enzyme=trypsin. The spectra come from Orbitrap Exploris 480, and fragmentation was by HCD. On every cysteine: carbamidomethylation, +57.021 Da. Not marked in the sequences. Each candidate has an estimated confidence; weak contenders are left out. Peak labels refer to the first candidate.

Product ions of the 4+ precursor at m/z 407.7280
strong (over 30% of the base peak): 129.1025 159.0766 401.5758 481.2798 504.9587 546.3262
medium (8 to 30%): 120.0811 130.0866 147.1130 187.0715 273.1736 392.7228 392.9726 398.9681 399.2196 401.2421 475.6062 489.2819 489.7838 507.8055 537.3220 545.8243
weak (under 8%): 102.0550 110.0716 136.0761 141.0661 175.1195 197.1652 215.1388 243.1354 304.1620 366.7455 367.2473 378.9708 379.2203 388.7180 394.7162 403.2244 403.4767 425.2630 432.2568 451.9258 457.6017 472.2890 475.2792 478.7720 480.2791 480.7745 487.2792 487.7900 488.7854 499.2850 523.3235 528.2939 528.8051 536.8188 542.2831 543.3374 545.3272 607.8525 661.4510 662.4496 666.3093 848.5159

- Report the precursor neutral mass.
  1626.883 Da, calculated as (m/z − 1.00728) × 4.

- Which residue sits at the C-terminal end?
  Arginine, R.

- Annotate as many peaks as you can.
  175.1195 (y1) | 304.1620 (y2) | 432.2568 (y3) | 273.1736 (y4++) | 472.2890 (y7++) | 507.8055 (y8++) | 607.8525 (y10++) | 457.6017 (y11+++) | 481.2798 (y12+++) | 504.9587 (y13+++) | 378.9708 (y13++++) | 187.0715 (b2) | 542.2831 (b10++) | 159.0766 (a2) | 403.2244 (precursor-H2O++++) | 102.0550 (imm E) | 379.2203 (y13++++ iso1) | 403.4767 (precursor-H2O++++ iso1)

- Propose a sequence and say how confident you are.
  DAAREAALREIKER
Chance of being right: 0.99